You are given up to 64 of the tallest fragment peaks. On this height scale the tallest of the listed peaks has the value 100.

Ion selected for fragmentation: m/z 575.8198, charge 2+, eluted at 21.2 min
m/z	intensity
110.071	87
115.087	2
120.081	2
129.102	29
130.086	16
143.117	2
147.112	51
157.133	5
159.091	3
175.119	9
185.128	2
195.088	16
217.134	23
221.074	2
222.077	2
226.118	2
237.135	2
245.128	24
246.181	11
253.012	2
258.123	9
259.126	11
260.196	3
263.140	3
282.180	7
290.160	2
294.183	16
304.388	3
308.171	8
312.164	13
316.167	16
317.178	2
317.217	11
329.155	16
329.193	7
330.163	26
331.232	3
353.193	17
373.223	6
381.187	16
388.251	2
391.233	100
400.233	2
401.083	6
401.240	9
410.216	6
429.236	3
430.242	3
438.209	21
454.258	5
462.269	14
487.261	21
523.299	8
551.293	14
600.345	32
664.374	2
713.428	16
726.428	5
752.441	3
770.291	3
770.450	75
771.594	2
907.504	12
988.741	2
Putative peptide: SGVHGIIGTPGR (high, 99%)
Monoisotopic mass: 1149.6255 Da | Mass error: -0.4 ppm | Intensity explained: 46% | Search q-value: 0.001 | Precursor neutral mass: 1149.625 Da | Residues the ladder does not order: S1-V3, P10-G11
Assignments: 110.071 (immonium H) | 175.119 (y1) | 195.088 (internal HG) | 226.118 (b3-H2O) | 237.135 (internal VH) | 308.171 (internal HGI) | 312.164 (y3-NH3) | 329.193 (y3) | 353.193 (a4) | 381.187 (b4) | 410.216 (a5) | 430.242 (y4) | 438.209 (b5) | 454.258 (y9^2) | 487.261 (y5) | 523.299 (y11-H2O^2) | 551.293 (b6) | 600.345 (y6) | 664.374 (b7) | 713.428 (y7) | 752.441 (y8-H2O) | 770.450 (y8) | 907.504 (y9)

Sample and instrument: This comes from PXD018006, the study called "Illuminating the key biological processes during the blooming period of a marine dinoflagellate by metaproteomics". The sample originates from Prorocentrum donghaiense. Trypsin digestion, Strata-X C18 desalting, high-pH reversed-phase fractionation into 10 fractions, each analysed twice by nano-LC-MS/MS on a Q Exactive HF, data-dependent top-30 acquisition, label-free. The proteins underwent trypsin digestion. Acquired on Q Exactive HF with HCD.